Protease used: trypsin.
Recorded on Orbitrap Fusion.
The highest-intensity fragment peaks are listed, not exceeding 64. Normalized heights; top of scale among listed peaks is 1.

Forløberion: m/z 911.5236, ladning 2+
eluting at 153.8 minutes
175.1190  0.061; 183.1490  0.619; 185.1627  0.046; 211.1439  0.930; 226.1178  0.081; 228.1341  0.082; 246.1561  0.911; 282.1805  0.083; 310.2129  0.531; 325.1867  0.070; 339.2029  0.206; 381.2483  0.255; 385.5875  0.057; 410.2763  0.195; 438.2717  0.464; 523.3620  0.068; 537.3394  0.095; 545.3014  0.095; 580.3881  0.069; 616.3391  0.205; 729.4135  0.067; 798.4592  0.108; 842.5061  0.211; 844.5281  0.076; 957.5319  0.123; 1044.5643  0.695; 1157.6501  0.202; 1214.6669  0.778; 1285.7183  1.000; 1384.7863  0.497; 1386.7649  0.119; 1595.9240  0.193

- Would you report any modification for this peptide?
  No, nothing to report.

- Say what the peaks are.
  175.12: y1 +R; 246.16: y2 +A; 545.30: y5 +ALD; 616.34: y6 +A; 729.41: y7 +L; 842.51: y8 +L; 957.53: y9 +D; 1044.56: y10 +S; 1157.65: y11 +I; 1214.67: y12 +G; 1285.72: y13 +A; 1384.79: y14 +V; 228.13: b3 +AGV; 325.19: b4 +P; 438.27: b5 +L; 537.34: b6 +V; 410.28: a5; 183.15: int(PL-CO); 211.14: int(PL); 310.21: int(VPL); 381.25: int(PLVA)

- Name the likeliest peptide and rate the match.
  - AGVPLVAGISDLLAALDAR: 99%

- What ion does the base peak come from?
  The peak at m/z 1285.7183 belongs to y13, i.e. the last 13 residues (AGISDLLAALDAR), charge 1+.

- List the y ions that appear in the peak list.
  y1, y2, y5, y6, y7, y8, y9, y10, y11, y12, y13 and y14.